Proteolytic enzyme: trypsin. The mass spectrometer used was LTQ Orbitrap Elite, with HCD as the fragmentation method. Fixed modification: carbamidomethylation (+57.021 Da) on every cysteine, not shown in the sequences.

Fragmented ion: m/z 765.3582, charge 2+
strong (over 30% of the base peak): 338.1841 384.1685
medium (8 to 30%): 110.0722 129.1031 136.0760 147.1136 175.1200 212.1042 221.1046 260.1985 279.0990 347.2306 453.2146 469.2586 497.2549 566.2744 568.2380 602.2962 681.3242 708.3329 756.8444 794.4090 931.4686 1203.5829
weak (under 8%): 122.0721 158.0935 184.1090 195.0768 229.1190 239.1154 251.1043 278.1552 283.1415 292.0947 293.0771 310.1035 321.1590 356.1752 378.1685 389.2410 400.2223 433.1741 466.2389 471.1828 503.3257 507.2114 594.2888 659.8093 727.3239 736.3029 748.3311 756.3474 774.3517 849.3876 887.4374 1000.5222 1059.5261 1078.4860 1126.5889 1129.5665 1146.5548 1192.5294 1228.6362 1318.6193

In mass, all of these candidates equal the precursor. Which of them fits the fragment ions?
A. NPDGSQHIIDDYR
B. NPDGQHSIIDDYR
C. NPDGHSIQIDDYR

NPDGSQHIIDDYR, listed as A. Matching b and y ions: 20 for A, 16 for B and 14 for C.

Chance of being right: 99%
Assigned peaks:
imm H	110.0722
imm Y	136.0760
y1-NH3	158.0935
y1	175.1200
a2	184.1090
b2-NH3	195.0768
b2	212.1042
int(ID)	229.1190
int(DY-CO)	251.1043
int(DY)	279.0990
b3-NH3	310.1035
y2-NH3	321.1590
y2	338.1841
y3	453.2146
y7++	466.2389
b5	471.1828
int(IDDY)	507.2114
y4	568.2380
y10++	602.2962
y11++	659.8093
y5	681.3242
y12++	708.3329
b7	736.3029
parent-H2O++	756.3474
parent-NH3++	756.8444
y6	794.4090
b8	849.3876
y7	931.4686
y8	1059.5261
y9	1146.5548
b11	1192.5294
y10	1203.5829
y11	1318.6193